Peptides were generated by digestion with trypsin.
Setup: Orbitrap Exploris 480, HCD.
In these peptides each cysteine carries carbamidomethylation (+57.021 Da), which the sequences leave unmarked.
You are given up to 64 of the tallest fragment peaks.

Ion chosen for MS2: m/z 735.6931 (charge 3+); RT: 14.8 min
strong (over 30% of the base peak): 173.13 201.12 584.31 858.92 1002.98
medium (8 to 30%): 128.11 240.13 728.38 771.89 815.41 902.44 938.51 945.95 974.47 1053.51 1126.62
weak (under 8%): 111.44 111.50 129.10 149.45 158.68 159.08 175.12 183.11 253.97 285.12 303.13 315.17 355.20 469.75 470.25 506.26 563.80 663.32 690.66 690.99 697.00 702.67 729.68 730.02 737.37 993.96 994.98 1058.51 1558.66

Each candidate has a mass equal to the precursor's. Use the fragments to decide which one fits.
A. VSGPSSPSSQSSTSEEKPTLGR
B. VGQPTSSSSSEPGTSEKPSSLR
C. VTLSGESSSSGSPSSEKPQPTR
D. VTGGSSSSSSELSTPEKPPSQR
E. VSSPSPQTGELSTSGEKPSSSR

Candidate D. Match counts for b and y ions: 2 for A, 2 for B, 5 for C, 16 for D and 2 for E.

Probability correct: 99%
Ion assignments: y1 at 175.12, y5 at 584.31, y8 at 938.51, y8++ at 469.75, y10++ at 563.80, y13++ at 728.38, y14++ at 771.89, y15++ at 815.41, y16++ at 858.92, y17++ at 902.44, y18++ at 945.95, y19++ at 974.47, y20++ at 1002.98, y21++ at 1053.51, y21+++ at 702.67, b2 at 201.12, b4 at 315.17, y20-H2O++ at 993.96, b2-H2O at 183.11, b3-H2O at 240.13, a2 at 173.13, precursor-H2O+++ at 729.68, precursor-NH3+++ at 730.02, TG internal at 159.08, TGGS internal at 303.13, y8++ M+1 at 470.25